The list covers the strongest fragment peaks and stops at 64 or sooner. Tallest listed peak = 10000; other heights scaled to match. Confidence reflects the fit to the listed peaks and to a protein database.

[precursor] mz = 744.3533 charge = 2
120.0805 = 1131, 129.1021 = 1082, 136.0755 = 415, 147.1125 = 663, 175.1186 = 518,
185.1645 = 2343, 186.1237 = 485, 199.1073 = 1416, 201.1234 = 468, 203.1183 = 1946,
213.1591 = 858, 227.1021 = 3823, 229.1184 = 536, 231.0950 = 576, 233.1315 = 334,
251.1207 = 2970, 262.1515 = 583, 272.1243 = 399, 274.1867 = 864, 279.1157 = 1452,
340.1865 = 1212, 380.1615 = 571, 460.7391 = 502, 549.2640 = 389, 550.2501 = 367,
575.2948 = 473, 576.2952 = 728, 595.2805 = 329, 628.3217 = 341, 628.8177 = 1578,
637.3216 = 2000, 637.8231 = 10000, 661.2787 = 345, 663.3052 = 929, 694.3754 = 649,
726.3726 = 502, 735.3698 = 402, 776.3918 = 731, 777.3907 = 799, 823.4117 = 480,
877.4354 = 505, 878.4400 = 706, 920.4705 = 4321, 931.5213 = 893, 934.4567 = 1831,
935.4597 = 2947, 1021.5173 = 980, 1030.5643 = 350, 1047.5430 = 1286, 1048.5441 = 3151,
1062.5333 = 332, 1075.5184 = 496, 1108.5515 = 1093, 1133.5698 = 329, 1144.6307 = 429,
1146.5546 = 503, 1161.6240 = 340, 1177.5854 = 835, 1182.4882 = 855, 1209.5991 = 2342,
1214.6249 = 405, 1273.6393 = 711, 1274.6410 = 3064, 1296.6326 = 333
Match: FMTSTPEAAEYLK, probability 0.99
Formula: C67H102N14O22S; Calculated mass: 1486.7014 Da; Backbone bonds with an ion: 7 of 12; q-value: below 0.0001; Measured neutral mass: 1486.692 Da; Order not shown by the fragments: F1-M2, A8-L12
Ion assignments: {"imm. F": 120.0805, "y(1)-H2O": 129.1021, "imm. Y": 136.0755, "y(1)": 147.1125, "a(2)": 251.1207, "EAA internal": 272.1243, "b(2)": 279.1157, "b(3)": 380.1615, "y(8)++": 460.7391, "PEAAEY internal": 661.2787, "y(6)": 694.3754, "y(7)": 823.4117, "y(8)": 920.4705, "y(9)": 1021.5173, "y(10)": 1108.5515, "y(11)": 1209.5991}
Likely also present: VIPELGTLNSAESR/2 at m/z 743.40, with y(1) 175.1186, b(2) 213.1591, y(2) 262.1515, y(5) 549.2640, y(6) 663.3052, y(7) 776.3918, y(8) 877.4354, y(9) 934.4567, y(10) 1047.5430, y(12) 1273.6393

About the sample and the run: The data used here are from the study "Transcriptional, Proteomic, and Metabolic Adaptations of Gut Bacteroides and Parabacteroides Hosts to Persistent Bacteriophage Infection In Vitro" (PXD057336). Protease for the digest: trypsin. Fragmentation by HCD; spectra measured on Orbitrap Exploris 480.